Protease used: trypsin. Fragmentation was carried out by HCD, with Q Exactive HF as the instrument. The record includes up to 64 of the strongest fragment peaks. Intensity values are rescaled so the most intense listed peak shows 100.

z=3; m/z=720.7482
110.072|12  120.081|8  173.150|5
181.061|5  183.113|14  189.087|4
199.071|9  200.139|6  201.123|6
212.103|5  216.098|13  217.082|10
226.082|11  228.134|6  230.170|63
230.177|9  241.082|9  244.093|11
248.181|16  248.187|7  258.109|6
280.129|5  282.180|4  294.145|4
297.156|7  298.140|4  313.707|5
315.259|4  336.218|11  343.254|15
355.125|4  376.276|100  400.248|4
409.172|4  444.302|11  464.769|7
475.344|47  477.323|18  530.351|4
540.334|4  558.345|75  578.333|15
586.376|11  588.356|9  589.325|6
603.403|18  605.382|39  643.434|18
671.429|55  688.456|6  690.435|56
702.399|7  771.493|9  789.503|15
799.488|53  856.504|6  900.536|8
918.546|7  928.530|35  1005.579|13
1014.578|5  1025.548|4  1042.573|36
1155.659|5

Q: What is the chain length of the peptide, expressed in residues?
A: 15 residues long.

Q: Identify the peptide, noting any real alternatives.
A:
1. [+229.1629]-LTNLQENLSEVSQVK[+229.1629], near certain, 99%

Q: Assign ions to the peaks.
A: y1 = 376.276; b3 = 558.345; whole tag = 230.170; y4 = 690.435; b4 = 671.429; b5 = 799.488; y2 = 475.344; b7 = 1042.573; b6 = 928.530; a4 = 643.434; y3 = 603.403; y5 = 789.503; b1 = 343.254; internal LS-H2O = 183.113; y7 = 1005.579; internal TN = 216.098; y3-NH3 = 586.376; internal EN-H2O = 226.082; internal EN = 244.093; b2 = 444.302; internal SE = 217.082; y5-H2O = 771.493; internal SE-H2O = 199.071; y6-H2O = 900.536; y6 = 918.546; internal QE = 258.109; internal LS = 201.123; internal NL-CO = 200.139; internal NL = 228.134; a7 = 1014.578; b8 = 1155.659; a3 = 530.351; internal SE-CO = 189.087; b3-H2O = 540.334; a1 = 315.259; b7-NH3 = 1025.548

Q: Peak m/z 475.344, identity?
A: Peak at m/z 475.344, assigned y2: the last 2 residues (VK), charge 1+.

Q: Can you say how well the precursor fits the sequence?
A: Compared with the calculated m/z (720.7474), the error amounts to +1.1 ppm.